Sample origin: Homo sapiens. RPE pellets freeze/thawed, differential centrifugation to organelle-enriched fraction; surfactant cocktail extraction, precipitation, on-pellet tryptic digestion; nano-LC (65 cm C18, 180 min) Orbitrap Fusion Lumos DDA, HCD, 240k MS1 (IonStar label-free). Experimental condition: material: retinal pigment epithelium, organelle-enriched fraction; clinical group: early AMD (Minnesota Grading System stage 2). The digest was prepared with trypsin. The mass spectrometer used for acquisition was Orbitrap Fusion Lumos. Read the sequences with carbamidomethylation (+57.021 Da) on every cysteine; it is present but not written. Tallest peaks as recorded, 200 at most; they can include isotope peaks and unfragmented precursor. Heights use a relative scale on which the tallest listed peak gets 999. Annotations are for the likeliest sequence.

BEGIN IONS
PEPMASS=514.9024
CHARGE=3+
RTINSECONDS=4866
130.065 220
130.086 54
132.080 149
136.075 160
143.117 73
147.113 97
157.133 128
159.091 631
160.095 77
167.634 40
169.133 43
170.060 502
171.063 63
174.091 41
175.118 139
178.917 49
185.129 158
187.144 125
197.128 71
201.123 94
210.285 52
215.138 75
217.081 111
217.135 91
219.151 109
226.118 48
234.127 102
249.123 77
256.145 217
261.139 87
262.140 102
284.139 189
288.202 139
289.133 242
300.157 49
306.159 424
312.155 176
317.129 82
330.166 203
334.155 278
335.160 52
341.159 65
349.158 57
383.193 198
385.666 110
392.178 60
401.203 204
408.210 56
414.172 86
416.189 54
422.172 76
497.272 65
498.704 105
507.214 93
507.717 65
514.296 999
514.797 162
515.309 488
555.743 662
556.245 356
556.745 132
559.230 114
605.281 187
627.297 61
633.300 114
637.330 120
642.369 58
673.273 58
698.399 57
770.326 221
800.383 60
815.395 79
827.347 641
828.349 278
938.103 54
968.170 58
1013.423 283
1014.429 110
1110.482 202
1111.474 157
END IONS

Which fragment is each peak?
y1-17 (130.086), y1 (147.113), imm. W (159.091), imm. W isotope (160.095), int VP-28 (169.133), int VP (197.128), int PW-28 (256.145), y2 (262.140), int PW (284.139), a2 (306.159), b2 (334.155), b2 isotope (335.160), int PWG (341.159), y6^2+ (385.666), y7^2+ (414.172), y3 (422.172), y8-17^2+ (498.704), y8^2+ (507.214), y8^2+ isotope (507.717), y9^2+ (555.743), y9^2+ isotope (556.245), y9^2+ 2nd isotope (556.745), y4 (559.230), y10^2+ (605.281), y5 (673.273), y6 (770.326), y7 (827.347), y7 isotope (828.349), y8 (1013.423), y8 isotope (1014.429), y9 (1110.482)

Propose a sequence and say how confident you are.
#1 WFVPWGPNHCDK: 0.99

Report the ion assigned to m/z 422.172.
The annotation at m/z 422.172 is y3, which stands for the last 3 residues (CDK), charge 1+.

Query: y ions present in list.
y1, y2, y3, y4, y5, y6, y7, y8, y9 and y10.

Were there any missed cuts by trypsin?
No.

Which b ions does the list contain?
b2.